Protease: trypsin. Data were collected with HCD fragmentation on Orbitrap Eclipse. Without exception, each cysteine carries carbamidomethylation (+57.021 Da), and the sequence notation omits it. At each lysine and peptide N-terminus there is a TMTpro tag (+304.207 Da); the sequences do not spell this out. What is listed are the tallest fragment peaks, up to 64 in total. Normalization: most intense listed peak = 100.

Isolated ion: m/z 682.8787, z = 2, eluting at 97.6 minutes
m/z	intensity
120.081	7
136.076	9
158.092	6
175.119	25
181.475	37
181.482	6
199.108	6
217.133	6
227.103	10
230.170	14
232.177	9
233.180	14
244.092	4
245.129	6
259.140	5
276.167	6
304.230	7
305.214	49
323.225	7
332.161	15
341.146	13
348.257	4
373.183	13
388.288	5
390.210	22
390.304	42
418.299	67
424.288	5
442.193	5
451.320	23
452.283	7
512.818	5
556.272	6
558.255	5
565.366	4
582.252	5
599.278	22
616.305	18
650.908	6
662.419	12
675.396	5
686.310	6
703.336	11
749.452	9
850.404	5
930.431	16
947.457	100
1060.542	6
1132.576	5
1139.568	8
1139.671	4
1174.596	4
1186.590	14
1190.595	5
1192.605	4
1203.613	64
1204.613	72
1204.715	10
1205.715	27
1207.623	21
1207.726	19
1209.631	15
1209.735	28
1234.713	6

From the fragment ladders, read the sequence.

A neutral mass of 1363.743 Da follows from the precursor at m/z 682.8787 with charge 2+.

y ladder, read from the C-terminal end, beginning with water plus a proton (19.018):
y1 175.119: +156.101 = R
y2 276.167: +101.048 = T
y3 390.210: +114.043 = N
y5 616.305: +226.095 = a gap consistent with E + P
y6 703.336: +87.031 = S
y7 850.404: +147.068 = F
y8 947.457: +97.053 = P
Interval from the last y ion to the full peptide (MH+): 417.29 = L/I with the terminal +304.21

From the N-terminus, the b series, with one proton (1.007) as its origin:
b1 418.299: +417.292 = L/I with the terminal +304.21
b3 662.419: +244.120 = a gap consistent with F + P, or L/I + M
b4 749.452: +87.033 = S

These steps get as far as LPFS[gap 226.095]NTR, leaving the gaps open. Each L may be isoleucine.

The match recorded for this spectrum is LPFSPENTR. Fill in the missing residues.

- PE: calculated 226.095, observed 226.095
Calculated mass 1363.742 Da; observed 1363.743 Da.

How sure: secure
Assignments: 120.081 [imm. F], 158.092 [y1-NH3], 175.119 [y1], 259.140 [y2-NH3], 276.167 [y2], 305.214 [intact tag], 332.161 [int. PFS], 341.146 [int. PEN], 373.183 [y3-NH3], 390.210 [y3], 390.304 [a1], 418.299 [b1], 442.193 [int. PENT], 558.255 [int. PFSPE], 599.278 [y5-NH3], 616.305 [y5], 662.419 [b3], 686.310 [y6-NH3], 703.336 [y6], 749.452 [b4], 850.404 [y7], 930.431 [y8-NH3], 947.457 [y8]